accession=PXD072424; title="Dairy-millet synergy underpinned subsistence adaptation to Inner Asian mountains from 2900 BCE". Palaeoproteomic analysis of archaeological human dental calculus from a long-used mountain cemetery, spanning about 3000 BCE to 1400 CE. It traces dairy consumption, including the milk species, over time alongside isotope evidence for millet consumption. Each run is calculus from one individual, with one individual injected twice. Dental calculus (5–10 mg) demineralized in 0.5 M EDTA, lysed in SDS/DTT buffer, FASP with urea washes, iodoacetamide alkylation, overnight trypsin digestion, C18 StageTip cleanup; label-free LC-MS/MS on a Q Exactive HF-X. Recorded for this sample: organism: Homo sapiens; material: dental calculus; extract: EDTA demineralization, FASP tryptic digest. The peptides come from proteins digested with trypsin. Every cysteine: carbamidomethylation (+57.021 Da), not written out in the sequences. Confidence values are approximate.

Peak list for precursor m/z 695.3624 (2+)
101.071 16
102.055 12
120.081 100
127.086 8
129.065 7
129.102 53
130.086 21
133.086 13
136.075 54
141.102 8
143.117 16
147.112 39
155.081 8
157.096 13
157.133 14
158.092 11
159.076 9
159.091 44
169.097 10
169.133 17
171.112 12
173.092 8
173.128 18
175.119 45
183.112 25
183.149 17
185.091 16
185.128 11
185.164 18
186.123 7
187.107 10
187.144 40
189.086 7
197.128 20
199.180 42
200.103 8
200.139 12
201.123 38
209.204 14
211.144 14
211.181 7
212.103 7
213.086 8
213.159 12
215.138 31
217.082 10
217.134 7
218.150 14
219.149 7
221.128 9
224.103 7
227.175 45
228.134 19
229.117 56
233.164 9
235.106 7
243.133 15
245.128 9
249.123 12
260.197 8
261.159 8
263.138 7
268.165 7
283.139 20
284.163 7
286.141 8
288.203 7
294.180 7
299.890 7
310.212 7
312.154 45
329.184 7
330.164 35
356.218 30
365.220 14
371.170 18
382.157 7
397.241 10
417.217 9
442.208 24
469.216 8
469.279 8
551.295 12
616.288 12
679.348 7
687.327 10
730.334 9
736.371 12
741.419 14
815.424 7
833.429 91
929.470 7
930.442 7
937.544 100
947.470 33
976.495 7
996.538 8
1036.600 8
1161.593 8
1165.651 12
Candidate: LDTINPGQWFAK (almost certain, 99%)
Formula: C65H96N16O18
Calculated mass: 1388.7089 Da
Intensity explained: 39%
Bond coverage: 10 of 11
Observed mass: 1388.710 Da
Stretches of unproven order: L1-D2
Fragment assignments:
101.071 → immonium Q
120.081 → immonium F
129.102 → y1-H2O
130.086 → y1-NH3
147.112 → y1
159.091 → immonium W
200.139 → y2-H2O
201.123 → a2
218.150 → y2
229.117 → b2
283.139 → int(PGQ)
312.154 → b3-H2O
330.164 → b3
365.220 → y3
417.217 → y7++
469.216 → int(PGQW)
551.295 → y4
616.288 → int(PGQWF)
679.348 → y5
687.327 → int(PGQWFA)
736.371 → y6
833.429 → y7
930.442 → y8-NH3
947.470 → y8
1161.593 → y10